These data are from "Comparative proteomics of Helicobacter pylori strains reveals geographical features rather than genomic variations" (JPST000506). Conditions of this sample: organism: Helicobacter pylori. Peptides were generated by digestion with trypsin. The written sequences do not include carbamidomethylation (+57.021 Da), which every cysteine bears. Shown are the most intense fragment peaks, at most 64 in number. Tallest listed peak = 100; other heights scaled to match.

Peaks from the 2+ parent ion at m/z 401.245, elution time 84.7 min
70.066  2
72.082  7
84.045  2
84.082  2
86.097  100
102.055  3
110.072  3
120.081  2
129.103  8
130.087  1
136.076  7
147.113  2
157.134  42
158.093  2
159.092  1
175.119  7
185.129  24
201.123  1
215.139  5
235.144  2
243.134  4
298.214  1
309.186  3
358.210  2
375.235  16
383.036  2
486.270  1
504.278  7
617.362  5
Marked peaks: y1+ +R at 175.119, y3+ +SL at 375.235, y4+ +E at 504.278, y5+ +L at 617.362, y5++ at 309.186, b2+ +LA at 185.129, b3+ +L at 298.214, y1-NH3+ at 158.093, y3-NH3+ at 358.210, y4-H2O+ at 486.270, a2+ at 157.134, int(SL) at 201.123, int(LE-CO) at 215.139, int(LE) at 243.134, immonium E-H2O at 84.045, immonium L/I at 86.097, immonium E at 102.055
Interpretation: LALESLR (good)
Modifications: none; Monoisotopic mass: 800.4756 Da; Explained intensity: 85%; Bonds covered: 4 of 6; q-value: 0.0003; Order not fixed by the main ion series: L1-A2, S5-L6